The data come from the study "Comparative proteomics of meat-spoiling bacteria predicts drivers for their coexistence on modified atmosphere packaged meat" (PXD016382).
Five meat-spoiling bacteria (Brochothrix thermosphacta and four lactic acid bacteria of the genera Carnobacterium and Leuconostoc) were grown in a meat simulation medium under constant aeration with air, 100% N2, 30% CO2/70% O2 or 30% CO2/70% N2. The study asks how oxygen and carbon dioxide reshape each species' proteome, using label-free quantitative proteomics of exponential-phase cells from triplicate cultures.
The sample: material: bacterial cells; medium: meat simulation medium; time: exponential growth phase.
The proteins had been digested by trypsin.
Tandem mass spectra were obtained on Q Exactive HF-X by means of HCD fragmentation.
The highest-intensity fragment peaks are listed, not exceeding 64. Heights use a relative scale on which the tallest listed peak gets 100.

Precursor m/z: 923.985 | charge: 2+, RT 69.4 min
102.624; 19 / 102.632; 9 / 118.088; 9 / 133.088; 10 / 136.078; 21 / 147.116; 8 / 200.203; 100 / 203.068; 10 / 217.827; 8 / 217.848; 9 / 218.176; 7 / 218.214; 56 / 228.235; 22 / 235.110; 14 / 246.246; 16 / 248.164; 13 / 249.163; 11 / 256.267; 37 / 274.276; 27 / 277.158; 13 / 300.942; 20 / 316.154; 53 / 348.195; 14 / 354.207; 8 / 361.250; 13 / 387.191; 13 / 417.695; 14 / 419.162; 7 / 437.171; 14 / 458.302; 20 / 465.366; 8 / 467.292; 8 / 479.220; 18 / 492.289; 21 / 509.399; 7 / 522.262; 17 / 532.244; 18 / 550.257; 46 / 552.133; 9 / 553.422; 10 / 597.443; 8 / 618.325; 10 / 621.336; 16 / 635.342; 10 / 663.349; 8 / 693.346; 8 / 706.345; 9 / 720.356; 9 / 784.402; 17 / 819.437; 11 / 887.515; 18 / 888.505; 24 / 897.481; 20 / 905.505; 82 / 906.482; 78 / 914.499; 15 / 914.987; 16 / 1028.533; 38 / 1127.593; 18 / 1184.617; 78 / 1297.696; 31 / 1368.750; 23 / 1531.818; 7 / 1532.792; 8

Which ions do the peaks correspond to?
136.078 is immonium Y, 147.116 is y1, 203.068 is b2, 248.164 is y2, 316.154 is b3, 348.195 is IYA internal, 361.250 is y3, 479.220 is b4, 492.289 is y4, 522.262 is a5, 532.244 is b5-H2O, 550.257 is b5, 621.336 is y5, 663.349 is b6, 720.356 is b7, 784.402 is y6, 819.437 is b8, 897.481 is y7, 914.987 is prec-H2O(2+), 1028.533 is y8, 1127.593 is y9, 1184.617 is y10, 1297.696 is y11, 1368.750 is y12, 1531.818 is y13

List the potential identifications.
SDIYALGVMLYEMLTK
Chance of being right: 0.99

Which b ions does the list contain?
b2, b3, b4, b5, b6, b7 and b8.

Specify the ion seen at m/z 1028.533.
m/z 1028.533 corresponds to y8, i.e. the last 8 residues (MLYEMLTK), charge 1+.

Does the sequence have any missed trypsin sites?
No missed cleavages.

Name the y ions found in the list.
y1, y2, y3, y4, y5, y6, y7, y8, y9, y10, y11, y12 and y13.